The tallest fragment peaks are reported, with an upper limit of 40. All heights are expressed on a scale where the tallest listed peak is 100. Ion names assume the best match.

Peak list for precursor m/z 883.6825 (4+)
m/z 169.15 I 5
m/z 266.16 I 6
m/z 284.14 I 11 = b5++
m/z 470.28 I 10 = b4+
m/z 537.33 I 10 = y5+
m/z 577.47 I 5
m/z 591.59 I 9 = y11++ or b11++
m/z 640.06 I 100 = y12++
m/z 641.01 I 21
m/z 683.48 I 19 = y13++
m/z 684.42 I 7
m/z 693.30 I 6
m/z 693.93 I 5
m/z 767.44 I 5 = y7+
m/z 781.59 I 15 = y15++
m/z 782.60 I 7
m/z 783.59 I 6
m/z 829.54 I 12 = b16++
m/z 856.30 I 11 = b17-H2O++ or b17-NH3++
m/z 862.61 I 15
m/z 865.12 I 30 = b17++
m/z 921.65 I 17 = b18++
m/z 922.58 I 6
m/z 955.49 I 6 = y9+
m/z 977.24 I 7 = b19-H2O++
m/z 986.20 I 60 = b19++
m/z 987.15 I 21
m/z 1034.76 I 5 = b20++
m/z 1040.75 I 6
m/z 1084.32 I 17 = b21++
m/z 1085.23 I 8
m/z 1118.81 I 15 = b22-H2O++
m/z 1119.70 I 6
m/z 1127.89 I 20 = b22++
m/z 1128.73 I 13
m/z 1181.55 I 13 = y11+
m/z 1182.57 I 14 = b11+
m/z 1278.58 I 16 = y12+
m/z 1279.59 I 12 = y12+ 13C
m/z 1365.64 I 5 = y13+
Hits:
  RSPEPSKTSVLGSSEDAIEPVSPPEGMTEPGHAR [0.99]
Mods: none | Molecular formula: C148H239N43O55S | Theoretical neutral mass: 3530.6947 Da | Precursor mass error: +1.7 ppm | Explained intensity: 75% | Cleavages seen: 14 of 33 | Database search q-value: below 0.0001 | Taxon: Mus musculus | Order not fixed by the main ion series: R1-E4, S6-L11, G12-D16, P24-E25, G26-M27, T28-E29, P30-R34

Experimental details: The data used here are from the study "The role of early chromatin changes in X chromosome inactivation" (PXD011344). The sample originates from Mus musculus. The study examines the order of chromatin and transcription changes during X chromosome loss of activity, induced by doxycycline-driven Xist expression in female mouse embryonic stem cells. To find HDAC3 interaction partners, anti-FLAG immunoprecipitations from endogenously 3xFLAG-tagged HDAC3 cells were compared with untagged parental cells by label-free mass spectrometry, in five replicates each. Recorded for this sample: strain: TX1072 female embryonic stem cell line or derived clone; material: embryonic stem cell nuclear extract; extract: anti-FLAG immunoprecipitation, on-bead digest. Protein digestion was performed with trypsin. Instrument: Orbitrap Fusion (fragmentation by HCD). The fragment scans are low resolution (about ±0.5 m/z).